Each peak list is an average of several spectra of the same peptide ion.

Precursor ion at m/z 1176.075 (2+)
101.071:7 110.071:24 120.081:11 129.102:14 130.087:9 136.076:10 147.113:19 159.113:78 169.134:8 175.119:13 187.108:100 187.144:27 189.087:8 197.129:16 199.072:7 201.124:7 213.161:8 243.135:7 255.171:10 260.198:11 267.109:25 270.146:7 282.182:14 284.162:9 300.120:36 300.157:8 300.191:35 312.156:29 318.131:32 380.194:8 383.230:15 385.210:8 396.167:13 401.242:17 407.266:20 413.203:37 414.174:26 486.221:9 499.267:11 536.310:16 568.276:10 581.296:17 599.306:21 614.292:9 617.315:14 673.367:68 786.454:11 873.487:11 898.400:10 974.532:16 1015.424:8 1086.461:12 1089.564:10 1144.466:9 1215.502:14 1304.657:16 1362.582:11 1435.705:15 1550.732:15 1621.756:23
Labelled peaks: 101.071 is imm. Q, 110.071 is imm. H, 120.081 is imm. F, 129.102 is y1-H2O, 130.087 is y1-NH3, 147.113 is y1, 159.113 is a2, 187.108 is b2, 189.087 is int(TS), 201.124 is int(SI), 213.161 is int(VL), 260.198 is y2, 267.109 is int(HE), 282.182 is b3-H2O, 300.120 is int(TDT-H2O), 300.157 is int(IAD), 300.191 is b3, 318.131 is int(TDT), 380.194 is int(IHE), 383.230 is b4-H2O, 396.167 is int(HEF-H2O), 401.242 is b4, 407.266 is y3, 414.174 is int(HEF), 536.310 is y4, 599.306 is b6-H2O, 617.315 is b6, 673.367 is y5, 786.454 is y6, 873.487 is y7, 974.532 is y8, 1089.564 is y9, 1304.657 is y11, 1435.705 is y12, 1550.732 is y13, 1621.756 is y14
Suggested sequence: SVLTDTIADMSQDTSIHEFIK
How sure: very strong, 99%
PTMs: none; Formula: C101H163N25O37S; Explained intensity: 72%; Bonds covered: 17 of 20; From protein: Uncharacterized lipoprotein YajG (yajG, P0ADA5); Protein positions: 168-188; Order not fixed by the main ion series: S1-V2, D5-T6, S11-Q12

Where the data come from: Sample source (organism): Escherichia coli. Fragmentation type: HCD.